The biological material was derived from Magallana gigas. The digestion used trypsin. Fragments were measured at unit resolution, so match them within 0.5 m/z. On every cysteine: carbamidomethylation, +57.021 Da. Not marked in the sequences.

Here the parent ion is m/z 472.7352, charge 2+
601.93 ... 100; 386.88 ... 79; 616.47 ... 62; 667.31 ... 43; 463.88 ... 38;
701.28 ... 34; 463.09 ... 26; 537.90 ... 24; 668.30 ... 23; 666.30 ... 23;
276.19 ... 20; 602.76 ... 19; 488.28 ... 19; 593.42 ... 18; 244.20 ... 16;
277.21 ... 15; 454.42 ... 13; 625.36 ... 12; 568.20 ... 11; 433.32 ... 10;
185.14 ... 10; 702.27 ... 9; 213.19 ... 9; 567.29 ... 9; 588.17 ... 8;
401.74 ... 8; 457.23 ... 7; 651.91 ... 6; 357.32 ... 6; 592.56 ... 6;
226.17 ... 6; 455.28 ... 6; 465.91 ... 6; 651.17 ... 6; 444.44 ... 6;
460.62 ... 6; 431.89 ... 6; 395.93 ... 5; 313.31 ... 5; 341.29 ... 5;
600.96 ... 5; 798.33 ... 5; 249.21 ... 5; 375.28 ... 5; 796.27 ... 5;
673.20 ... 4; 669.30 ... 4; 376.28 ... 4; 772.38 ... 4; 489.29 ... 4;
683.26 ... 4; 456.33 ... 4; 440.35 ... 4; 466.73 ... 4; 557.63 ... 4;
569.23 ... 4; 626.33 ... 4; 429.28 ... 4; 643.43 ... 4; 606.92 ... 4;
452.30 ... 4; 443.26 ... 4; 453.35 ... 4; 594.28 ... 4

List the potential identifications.
GDFHMLPK (0.99)

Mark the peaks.
244.20 = y2 | 357.32 = y3 | 488.28 = y4 | 625.36 = y5 | 772.38 = y6 | 386.88 = y6^2 | 457.23 = b4 | 588.17 = b5 | 701.28 = b6 | 798.33 = b7 | 226.17 = y2-H2O | 683.26 = b6-H2O | 463.88 = prec-H2O^2 | 489.29 = y4 M+1 | 626.33 = y5 M+1 | 702.27 = b6 M+1

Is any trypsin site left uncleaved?
Missed sites: 0.